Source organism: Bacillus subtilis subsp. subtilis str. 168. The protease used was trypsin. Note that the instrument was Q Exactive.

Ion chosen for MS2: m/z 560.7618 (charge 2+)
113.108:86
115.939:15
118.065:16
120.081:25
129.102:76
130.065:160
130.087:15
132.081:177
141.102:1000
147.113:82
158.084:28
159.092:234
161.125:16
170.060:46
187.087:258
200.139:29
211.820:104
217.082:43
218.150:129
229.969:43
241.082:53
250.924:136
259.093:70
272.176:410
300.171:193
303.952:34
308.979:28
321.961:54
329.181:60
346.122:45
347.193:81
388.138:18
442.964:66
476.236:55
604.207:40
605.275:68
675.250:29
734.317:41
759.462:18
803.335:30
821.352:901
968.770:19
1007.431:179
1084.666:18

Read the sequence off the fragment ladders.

The precursor m/z of 560.7618 at charge 2+ translates to a neutral mass of 1119.509 Da.

y ions read from the C-terminal end; the starting point is water plus a proton (19.018):
y1 147.113: +128.095 = K
y2 218.150: +71.037 = A
y3 347.193: +129.043 = E
y4 476.236: +129.043 = E
y5 605.275: +129.039 = E
y6 734.317: +129.042 = E
y7 821.352: +87.035 = S
y8 1007.431: +186.079 = W
From the last y ion to the whole peptide (MH+): 113.09 = L/I

The matched peptide is LWSEEEEAK, calculated mass 1119.508 Da. Note that the steps do not separate L from I.

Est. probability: 99%
Peak assignments: 147.113 -> y1; 218.150 -> y2; 347.193 -> y3; 476.236 -> y4; 605.275 -> y5; 734.317 -> y6; 821.352 -> y7; 1007.431 -> y8; 300.171 -> b2; 129.102 -> y1-H2O; 130.087 -> y1-NH3; 200.139 -> y2-H2O; 329.181 -> y3-H2O; 803.335 -> y7-H2O; 272.176 -> a2; 217.082 -> internal-SE; 241.082 -> internal-EE-H2O; 259.093 -> internal-EE; 346.122 -> internal-SEE; 388.138 -> internal-EEE; 159.092 -> imm(W)